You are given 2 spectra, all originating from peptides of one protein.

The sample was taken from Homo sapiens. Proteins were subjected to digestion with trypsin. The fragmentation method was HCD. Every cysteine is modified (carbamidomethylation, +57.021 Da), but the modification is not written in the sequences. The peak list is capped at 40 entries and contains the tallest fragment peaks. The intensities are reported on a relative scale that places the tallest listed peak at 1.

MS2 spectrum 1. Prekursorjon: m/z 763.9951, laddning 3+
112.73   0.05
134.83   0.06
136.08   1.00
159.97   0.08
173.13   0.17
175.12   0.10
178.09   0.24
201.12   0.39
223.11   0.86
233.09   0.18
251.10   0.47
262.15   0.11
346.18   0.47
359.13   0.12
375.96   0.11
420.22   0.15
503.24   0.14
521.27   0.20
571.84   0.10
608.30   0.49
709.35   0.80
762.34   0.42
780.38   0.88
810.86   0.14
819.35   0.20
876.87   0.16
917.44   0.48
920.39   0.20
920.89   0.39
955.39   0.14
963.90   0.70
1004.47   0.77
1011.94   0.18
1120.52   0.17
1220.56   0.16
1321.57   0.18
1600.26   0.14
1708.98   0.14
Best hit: YSISSDNSDTTDSHATSTSASR
Match probability: 99%
Next best: nothing close
Matched peaks: 136.08 is Y immonium; 173.13 is int. SI-CO; 175.12 is y1; 201.12 is int. SI; 223.11 is a2; 233.09 is b2-H2O; 251.10 is b2; 262.15 is y2; 346.18 is b3-H2O; 420.22 is y4; 521.27 is y5; 608.30 is y6; 709.35 is y7; 762.34 is y15^2+; 780.38 is y8; 819.35 is y16^2+; 876.87 is y17^2+; 917.44 is y9; 920.39 is y18^2+; 920.89 is y18^2+ isotope; 955.39 is y19-NH3^2+; 963.90 is y19^2+; 1004.47 is y10; 1011.94 is y20-NH3^2+; 1220.56 is y12

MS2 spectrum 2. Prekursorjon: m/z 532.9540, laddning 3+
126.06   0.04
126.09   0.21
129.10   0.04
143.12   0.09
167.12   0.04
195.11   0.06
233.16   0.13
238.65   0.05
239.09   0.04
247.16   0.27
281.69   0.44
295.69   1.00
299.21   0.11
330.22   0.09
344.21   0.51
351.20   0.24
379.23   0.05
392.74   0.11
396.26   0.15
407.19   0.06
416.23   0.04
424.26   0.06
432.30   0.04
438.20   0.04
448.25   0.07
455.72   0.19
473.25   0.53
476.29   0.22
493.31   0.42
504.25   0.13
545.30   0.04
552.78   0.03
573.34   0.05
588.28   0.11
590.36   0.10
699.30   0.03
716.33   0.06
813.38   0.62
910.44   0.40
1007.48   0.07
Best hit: [Acetyl]-KKPPPPPPQDGPGSR
Match probability: 99%
Next best: nothing close
Matched peaks: 143.12 is a1; 167.12 is int. PP-CO; 195.11 is int. PP; 238.65 is b4-NH3^2+; 247.16 is b4^2+; 295.69 is b5^2+; 299.21 is b2; 344.21 is b6^2+; 379.23 is b3-NH3; 392.74 is b7^2+; 396.26 is b3; 407.19 is y8^2+; 416.23 is y4; 438.20 is int. PPQD; 455.72 is y9^2+; 473.25 is y5; 476.29 is b4-NH3; 493.31 is b4; 504.25 is y10^2+; 552.78 is y11^2+; 573.34 is b5-NH3; 588.28 is y6; 590.36 is b5; 699.30 is y7-NH3; 716.33 is y7; 813.38 is y8; 910.44 is y9; 1007.48 is y10

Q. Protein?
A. E3 ubiquitin-protein ligase Jade-2 (JADE2, Q9NQC1).

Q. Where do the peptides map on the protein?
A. YSISSDNSDTTDSHATSTSASR (8-29), KKPPPPPPQDGPGSR (604-618).

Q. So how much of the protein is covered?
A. Residues covered: 37; residues in the protein: 790; coverage: 5%.